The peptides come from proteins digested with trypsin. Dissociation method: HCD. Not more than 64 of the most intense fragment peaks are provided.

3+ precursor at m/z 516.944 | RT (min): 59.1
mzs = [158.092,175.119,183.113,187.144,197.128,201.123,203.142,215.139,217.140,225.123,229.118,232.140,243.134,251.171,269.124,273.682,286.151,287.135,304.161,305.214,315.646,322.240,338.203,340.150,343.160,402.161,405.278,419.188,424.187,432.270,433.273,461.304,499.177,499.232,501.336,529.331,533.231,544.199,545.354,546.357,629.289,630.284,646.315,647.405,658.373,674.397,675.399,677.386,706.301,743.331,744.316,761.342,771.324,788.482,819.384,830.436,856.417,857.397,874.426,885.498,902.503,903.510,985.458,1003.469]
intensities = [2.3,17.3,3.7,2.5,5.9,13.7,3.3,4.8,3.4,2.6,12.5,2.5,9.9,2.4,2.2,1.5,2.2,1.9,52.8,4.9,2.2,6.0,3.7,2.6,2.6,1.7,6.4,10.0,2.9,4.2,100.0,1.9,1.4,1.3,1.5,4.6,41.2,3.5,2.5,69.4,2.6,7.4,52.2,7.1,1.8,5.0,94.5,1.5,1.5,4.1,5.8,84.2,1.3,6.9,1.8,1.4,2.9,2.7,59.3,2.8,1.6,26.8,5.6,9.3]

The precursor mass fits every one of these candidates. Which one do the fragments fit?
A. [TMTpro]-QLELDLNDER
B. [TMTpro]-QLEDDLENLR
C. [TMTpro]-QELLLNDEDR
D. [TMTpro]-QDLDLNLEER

[TMTpro]-QLELDLNDER (A). Counting the matched b and y ions gives 13 for A, 6 for B, 7 for C and 3 for D.

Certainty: secure
Labelled peaks: {"175.119": "y_1 +R", "304.161": "y_2 +E", "419.188": "y_3 +D", "533.231": "y_4 +N", "646.315": "y_5 +L", "761.342": "y_6 +D", "874.426": "y_7 +L", "1003.469": "y_8 +E", "433.273": "b_1 +[TMTpro]-Q", "546.357": "b_2 +L", "675.399": "b_3 +E", "788.482": "b_4 +L", "903.510": "b_5 +D", "158.092": "y_1-NH3", "286.151": "y_2-H2O", "287.135": "y_2-NH3", "402.161": "y_3-NH3", "629.289": "y_5-NH3", "743.331": "y_6-H2O", "744.316": "y_6-NH3", "856.417": "y_7-H2O", "857.397": "y_7-NH3", "985.458": "y_8-H2O", "529.331": "b_2-NH3", "658.373": "b_3-NH3", "885.498": "b_5-H2O", "405.278": "a_1", "647.405": "a_3", "201.123": "internal-LD-CO", "215.139": "internal-LE-CO", "225.123": "internal-LE-H2O", "229.118": "internal-LD", "243.134": "internal-LE", "343.160": "internal-DLN", "305.214": "intact tag"}